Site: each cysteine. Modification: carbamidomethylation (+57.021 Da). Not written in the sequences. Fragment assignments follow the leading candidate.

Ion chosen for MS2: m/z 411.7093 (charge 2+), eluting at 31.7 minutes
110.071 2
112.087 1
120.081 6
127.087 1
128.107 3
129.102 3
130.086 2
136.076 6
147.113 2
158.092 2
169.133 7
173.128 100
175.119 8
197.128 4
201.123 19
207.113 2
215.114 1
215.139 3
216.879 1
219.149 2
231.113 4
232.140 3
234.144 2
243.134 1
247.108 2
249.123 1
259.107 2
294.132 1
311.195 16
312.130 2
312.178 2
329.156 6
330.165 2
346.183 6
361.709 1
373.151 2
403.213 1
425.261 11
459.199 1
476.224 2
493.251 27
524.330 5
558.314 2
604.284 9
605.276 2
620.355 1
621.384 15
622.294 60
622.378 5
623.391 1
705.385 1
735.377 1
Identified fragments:
175.119	y(1) +R
232.140	y(2) +G
346.183	y(3) +N
493.251	y(4) +F
622.294	y(5) +E
735.377	y(6) +L
201.123	b(2) +SL
330.165	b(3) +E
158.092	y(1)-NH3
215.114	y(2)-NH3
329.156	y(3)-NH3
476.224	y(4)-NH3
604.284	y(5)-H2O
173.128	a(2)
215.139	int LE-CO
243.134	int LE
112.087	Imm-R-NH3
120.081	Imm-F
Proposed peptide: SLEFNGR (99%)
Modified residues: none
Calculated mass: 821.4032 Da
Error: +1.1 ppm
Intensity explained: 69%
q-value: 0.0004
Protein: Ketol-acid reductoisomerase, mitochondrial (A0A0F7SK34)
Precursor neutral mass: 821.404 Da
Residues the ladder does not order: none

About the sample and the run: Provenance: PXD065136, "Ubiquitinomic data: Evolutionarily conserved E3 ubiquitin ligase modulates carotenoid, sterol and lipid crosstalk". The sample was sourced from Phaffia rhodozyma. Sample details: strain: CBS 6938; material: cells; time: 12 h culture; extract: K-ε-GG ubiquitin remnant peptide enrichment. Enzyme used for proteolysis: trypsin. These are HCD spectra acquired on Q Exactive HF-X.